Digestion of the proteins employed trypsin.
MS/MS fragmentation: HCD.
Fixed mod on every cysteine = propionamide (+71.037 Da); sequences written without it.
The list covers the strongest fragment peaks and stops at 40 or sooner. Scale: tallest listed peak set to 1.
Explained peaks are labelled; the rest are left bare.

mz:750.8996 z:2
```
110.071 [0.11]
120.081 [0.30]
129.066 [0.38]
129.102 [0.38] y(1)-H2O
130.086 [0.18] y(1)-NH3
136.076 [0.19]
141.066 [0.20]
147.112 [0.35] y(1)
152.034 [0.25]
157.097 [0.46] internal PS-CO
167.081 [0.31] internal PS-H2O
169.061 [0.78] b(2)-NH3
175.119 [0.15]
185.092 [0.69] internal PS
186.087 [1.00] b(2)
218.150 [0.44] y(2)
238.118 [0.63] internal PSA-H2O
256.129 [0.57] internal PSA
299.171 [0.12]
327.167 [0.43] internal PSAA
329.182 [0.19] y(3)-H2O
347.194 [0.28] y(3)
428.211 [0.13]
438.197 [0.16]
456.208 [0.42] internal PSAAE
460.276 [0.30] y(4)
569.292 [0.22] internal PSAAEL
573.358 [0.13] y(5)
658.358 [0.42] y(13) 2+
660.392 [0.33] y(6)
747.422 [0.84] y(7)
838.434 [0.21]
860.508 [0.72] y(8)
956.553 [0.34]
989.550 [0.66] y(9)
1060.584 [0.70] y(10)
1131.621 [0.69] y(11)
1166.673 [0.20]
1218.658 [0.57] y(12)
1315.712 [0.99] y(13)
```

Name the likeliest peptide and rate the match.
GQPSAAELSSIIEAK (near certain, 99%)

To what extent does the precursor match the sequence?
The error is +1.0 ppm, given a calculated m/z of 750.8988.

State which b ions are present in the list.
b2.